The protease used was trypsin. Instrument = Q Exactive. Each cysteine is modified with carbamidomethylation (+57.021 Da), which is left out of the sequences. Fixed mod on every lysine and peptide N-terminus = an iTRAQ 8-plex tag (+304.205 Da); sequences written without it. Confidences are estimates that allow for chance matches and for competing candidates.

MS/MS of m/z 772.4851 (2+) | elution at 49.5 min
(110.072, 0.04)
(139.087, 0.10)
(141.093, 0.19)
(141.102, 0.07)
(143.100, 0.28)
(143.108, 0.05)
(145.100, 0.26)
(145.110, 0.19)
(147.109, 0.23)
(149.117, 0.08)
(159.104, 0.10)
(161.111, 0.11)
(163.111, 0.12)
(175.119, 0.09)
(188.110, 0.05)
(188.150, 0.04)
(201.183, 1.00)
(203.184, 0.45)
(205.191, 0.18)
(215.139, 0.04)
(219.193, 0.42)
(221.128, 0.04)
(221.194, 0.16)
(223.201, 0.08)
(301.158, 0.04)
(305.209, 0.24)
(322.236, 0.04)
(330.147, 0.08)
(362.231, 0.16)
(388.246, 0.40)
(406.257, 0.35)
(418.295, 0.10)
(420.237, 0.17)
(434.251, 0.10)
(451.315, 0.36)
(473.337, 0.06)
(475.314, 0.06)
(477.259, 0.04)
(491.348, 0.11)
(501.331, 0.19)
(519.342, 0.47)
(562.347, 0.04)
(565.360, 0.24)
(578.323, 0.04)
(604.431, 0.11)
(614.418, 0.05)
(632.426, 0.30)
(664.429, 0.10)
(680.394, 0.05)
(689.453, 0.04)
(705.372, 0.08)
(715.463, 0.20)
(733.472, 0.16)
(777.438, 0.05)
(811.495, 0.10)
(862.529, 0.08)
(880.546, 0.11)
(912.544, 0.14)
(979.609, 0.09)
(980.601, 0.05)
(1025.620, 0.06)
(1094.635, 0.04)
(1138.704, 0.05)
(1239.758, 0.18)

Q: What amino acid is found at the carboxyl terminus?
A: K = lysine.

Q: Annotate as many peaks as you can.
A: 305.209: whole tag | 406.257: b1 | 451.315: y1 | 491.348: a2 | 501.331: b2-H2O | 519.342: b2 | 565.360: y2 | 604.431: a3 | 614.418: b3-H2O | 632.426: b3 | 664.429: y3 | 715.463: b4-H2O | 733.472: b4 | 811.495: y4 | 862.529: b5-H2O | 880.546: b5 | 912.544: y5 | 979.609: b6 | 1025.620: y6 | 1138.704: y7

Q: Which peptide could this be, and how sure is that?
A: TLITFVNK (prob. 99%)

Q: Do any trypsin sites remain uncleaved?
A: Zero.